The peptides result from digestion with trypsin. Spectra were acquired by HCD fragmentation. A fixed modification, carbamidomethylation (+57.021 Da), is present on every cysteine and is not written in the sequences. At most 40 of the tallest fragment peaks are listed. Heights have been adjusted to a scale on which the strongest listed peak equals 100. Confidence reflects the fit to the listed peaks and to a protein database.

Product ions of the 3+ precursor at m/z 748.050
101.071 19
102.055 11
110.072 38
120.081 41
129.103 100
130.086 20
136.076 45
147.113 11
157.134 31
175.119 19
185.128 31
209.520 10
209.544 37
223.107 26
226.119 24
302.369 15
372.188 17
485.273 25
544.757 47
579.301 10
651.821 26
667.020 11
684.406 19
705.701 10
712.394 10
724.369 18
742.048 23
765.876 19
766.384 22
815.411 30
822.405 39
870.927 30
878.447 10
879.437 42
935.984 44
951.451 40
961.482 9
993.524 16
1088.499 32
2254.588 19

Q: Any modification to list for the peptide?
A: Nope.

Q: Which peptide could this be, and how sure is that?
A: AGDKLQVLDTLHEGWWFAR (prob. 99%)

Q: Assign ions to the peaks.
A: 101.071 a2, 102.055 imm. E, 110.072 imm. H, 120.081 imm. F, 175.119 y1, 372.188 b4, 485.273 b5, 544.757 y8^2, 579.301 y4, 651.821 y10^2, 667.020 y16^3, 684.406 a7, 712.394 b7, 724.369 y18^3, 742.048 precursor-H2O^3, 765.876 y12^2, 766.384 y12^2+i, 815.411 y13^2, 822.405 y6, 870.927 y14-NH3^2, 879.437 y14^2, 935.984 y15^2, 951.451 y7, 1088.499 y8